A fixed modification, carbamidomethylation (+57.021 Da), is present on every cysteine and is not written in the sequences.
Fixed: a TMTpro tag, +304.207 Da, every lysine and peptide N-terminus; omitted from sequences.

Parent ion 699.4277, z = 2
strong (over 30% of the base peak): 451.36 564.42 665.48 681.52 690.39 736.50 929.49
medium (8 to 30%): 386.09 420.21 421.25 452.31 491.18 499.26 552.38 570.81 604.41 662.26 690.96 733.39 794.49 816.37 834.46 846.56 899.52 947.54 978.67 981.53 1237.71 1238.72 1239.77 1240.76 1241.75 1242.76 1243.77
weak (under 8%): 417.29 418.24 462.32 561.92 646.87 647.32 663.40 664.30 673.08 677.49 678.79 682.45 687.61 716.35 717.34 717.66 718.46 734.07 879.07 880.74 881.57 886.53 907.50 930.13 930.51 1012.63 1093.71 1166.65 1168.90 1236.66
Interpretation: DALIETK (prob. 0.99)
Chemical formula: C50[13C]14H110N10[15N]4O19; Precursor mass error: -1.0 ppm; Explained intensity: 39%; Cleavages seen: 6 of 6; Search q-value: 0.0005; Neutral mass: 1396.841 Da; Order not shown by the fragments: none
Assigned peaks:
b1: 420.21
y1: 451.36
y1 13C: 452.31
b2: 491.18
y2: 552.38
b3: 604.41
y3: 681.52
y3 13C: 682.45
precursor-H2O^2: 690.39
b4: 717.34
y4: 794.49
b5: 846.56
b6-H2O: 929.49
b6: 947.54
y6: 978.67

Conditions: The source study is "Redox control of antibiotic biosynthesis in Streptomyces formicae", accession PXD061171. Origin (species): Streptomyces formicae. Sample conditions: material: whole-cell biomass; medium: SFM agar; time: 5 days growth. Proteins were subjected to digestion with trypsin. Acquired on Orbitrap Eclipse with CID. MS2 resolution: low (0.5 m/z tolerance).